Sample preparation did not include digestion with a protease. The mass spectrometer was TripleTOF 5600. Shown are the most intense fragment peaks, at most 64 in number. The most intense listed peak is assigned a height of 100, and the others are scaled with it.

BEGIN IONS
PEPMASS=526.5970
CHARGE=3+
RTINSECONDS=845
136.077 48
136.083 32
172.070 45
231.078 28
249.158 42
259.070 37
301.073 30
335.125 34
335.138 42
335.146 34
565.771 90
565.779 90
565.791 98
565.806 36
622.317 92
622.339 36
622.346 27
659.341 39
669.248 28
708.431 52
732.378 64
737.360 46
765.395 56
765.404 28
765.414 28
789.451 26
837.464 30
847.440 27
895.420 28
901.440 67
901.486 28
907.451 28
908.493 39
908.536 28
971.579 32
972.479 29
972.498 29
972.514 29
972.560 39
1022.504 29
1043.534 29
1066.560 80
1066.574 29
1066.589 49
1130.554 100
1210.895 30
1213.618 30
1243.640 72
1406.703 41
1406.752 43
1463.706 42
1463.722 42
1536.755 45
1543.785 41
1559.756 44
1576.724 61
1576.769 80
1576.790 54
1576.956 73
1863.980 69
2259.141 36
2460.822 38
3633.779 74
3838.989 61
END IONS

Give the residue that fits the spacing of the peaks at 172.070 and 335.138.
The two peaks differ by 163.068; this matches tyrosine (Y), residue mass 163.063.

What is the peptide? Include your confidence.
1) NGYISAAELRHVM(+15.99)T [98%]

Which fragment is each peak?
immonium Y at 136.077 | b2 at 172.070 | b3 at 335.138 | y10(2+) at 565.779 | y11(2+) at 622.317 | y5 at 659.341 | y13(2+) at 732.378 | y7-CH4SO at 837.464 | y7 at 901.440 | y8-CH4SO at 908.493 | y8 at 972.498 | y9 at 1043.534 | y10-CH4SO at 1066.560 | y10 at 1130.554 | y11 at 1243.640 | y12 at 1406.703 | y13 at 1463.722

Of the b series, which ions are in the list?
b2 and b3.